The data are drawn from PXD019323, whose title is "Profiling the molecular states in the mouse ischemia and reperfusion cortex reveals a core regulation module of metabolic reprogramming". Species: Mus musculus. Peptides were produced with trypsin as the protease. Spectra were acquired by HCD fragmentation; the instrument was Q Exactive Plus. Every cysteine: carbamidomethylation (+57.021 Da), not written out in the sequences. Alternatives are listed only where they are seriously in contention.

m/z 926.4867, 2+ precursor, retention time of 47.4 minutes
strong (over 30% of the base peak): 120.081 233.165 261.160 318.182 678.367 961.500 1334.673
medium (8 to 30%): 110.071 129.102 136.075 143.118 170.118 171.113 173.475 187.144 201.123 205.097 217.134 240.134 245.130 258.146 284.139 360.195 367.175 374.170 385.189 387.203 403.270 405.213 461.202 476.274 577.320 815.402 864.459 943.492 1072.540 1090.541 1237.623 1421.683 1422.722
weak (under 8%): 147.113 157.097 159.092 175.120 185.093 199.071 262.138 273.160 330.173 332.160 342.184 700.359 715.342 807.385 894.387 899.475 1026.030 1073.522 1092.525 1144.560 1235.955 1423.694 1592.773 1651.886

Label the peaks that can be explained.
147.11 y1 +K; 262.14 y2 +D; 476.27 y3 +K[hydroxyisobutyryl]; 577.32 y4 +T; 678.37 y5 +T; 864.46 y6 +W; 961.50 y7 +P; 1090.54 y8 +E; 1237.62 y9 +F; 1334.67 y10 +P; 1421.68 y11 +S; 261.16 b2 +LF; 318.18 b3 +G; 129.10 y1-18; 943.49 y7-18; 1072.54 y8-18; 1073.52 y8-17; 233.17 a2; 143.12 internal GL-28; 157.10 internal SP-28; 171.11 internal GL; 185.09 internal SP; 201.12 internal LS; 205.10 internal FG; 217.13 internal PF-28; 240.13 internal GLS-18; 245.13 internal PF; 258.15 internal GLS; 284.14 internal PW; 332.16 internal SPF; 367.18 internal PWT-18; 374.17 internal PFE; 385.19 internal PWT; 405.21 internal FGLS; 461.20 internal SPFE; 120.08 imm. F; 159.09 imm. W

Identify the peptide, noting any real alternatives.
LFGLSPFEPWTTK[hydroxyisobutyryl]DK
Assignment confidence: very likely

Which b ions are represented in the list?
b2 and b3.

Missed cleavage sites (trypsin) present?
It has none.

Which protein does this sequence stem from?
NADH dehydrogenase [ubiquinone] 1 alpha subcomplex subunit 9, mitochondrial (Ndufa9, Q9DC69), residues 304 to 318.

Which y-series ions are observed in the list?
y1, y2, y3, y4, y5, y6, y7, y8, y9, y10 and y11.